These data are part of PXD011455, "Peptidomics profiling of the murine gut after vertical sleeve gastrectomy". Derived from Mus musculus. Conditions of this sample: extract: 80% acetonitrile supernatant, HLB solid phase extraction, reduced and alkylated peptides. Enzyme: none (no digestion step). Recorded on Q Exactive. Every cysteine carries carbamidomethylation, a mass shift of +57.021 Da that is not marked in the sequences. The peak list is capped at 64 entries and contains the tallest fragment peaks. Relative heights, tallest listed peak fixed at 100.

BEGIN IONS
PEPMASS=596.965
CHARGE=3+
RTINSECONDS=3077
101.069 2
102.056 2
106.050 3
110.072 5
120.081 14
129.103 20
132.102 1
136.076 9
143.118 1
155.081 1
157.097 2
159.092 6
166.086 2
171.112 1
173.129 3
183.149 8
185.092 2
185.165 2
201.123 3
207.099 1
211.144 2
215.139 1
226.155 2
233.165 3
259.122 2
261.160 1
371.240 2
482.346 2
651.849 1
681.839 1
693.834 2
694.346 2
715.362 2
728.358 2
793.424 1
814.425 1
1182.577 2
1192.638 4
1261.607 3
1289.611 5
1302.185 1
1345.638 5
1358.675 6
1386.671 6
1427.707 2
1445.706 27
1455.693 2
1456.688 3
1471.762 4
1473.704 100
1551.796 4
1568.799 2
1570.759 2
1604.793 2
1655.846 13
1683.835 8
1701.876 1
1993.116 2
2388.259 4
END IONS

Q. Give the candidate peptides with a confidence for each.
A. SPSRPWWERYQPIS
Estimated confidence: 99%

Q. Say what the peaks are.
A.
m/z 102.056: E immonium
m/z 106.050: y1
m/z 136.076: Y immonium
m/z 157.097: a2
m/z 159.092: W immonium
m/z 183.149: int. PI-CO
m/z 185.092: b2
m/z 201.123: y2-H2O
m/z 211.144: int. PI
m/z 728.358: b11-H2O++
m/z 1182.577: b9
m/z 1345.638: b10
m/z 1445.706: a11
m/z 1455.693: b11-H2O
m/z 1456.688: b11-NH3
m/z 1473.704: b11
m/z 1570.759: b12
m/z 1604.793: y12
m/z 1655.846: a13
m/z 1683.835: b13
m/z 1701.876: y13

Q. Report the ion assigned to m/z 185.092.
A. The peak at m/z 185.092 is the ion b2, which here means the first 2 residues (SP), charge 1+.

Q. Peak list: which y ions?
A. y1, y12 and y13.

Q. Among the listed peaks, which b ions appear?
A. b2, b9, b10, b11, b12 and b13.

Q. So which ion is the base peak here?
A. m/z 1473.704, ion b11, the first 11 residues (SPSRPWWERYQ), charge 1+.